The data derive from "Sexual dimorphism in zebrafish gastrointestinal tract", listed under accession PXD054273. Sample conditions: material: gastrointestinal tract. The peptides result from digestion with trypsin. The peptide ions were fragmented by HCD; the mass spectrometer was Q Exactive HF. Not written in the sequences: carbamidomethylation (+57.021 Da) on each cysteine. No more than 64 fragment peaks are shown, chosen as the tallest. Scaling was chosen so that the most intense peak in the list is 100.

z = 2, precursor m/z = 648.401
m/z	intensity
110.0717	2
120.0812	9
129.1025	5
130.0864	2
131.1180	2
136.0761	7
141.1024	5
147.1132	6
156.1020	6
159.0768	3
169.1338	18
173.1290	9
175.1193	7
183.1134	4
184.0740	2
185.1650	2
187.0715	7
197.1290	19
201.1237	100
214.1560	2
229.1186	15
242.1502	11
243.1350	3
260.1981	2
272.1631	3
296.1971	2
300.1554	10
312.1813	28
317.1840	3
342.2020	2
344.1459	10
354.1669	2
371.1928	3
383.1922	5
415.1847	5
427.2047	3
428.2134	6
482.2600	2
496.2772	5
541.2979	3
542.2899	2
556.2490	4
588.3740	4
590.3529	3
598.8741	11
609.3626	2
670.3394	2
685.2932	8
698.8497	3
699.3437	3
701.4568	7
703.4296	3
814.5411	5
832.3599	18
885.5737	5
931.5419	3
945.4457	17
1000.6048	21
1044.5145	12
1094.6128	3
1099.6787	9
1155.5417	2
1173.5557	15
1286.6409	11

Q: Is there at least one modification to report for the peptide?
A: The answer is no.

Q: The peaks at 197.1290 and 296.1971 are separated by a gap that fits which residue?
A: Here the gap is 99.0681, a match for valine (V) with its residue mass of 99.0684.

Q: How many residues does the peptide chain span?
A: The peptide is 12 residues long.

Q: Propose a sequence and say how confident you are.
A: VPVDALLTNLIK
Conf.: 99%
Other possibilities: nothing close

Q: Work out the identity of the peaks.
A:
- y9, 1000.6048
- b2, 197.1290
- a2, 169.1338
- y11^2, 598.8741
- int(DAL), 300.1554
- y10, 1099.6787
- y6, 701.4568
- y1, 147.1132
- y7, 814.5411
- y8, 885.5737
- int(PVDAL), 496.2772
- int(PVDA), 383.1922
- y1-H2O, 129.1025
- y5, 588.3740
- y11-NH3^2, 590.3529
- y2, 260.1981
- b5, 482.2600
- y1-NH3, 130.0864
- int(PVDALL), 609.3626
- b3, 296.1971
Likely interfering peptide: DIDALQLEVLFEEDHR, 3+, precursor 647.99. Ions: y1 175.1193, b2 229.1186, y2 312.1813, b3 344.1459, b4 415.1847, y3 427.2047, y4 556.2490, y5 685.2932, y6 832.3599, y7 945.4457, y8 1044.5145, y9 1173.5557, y10 1286.6409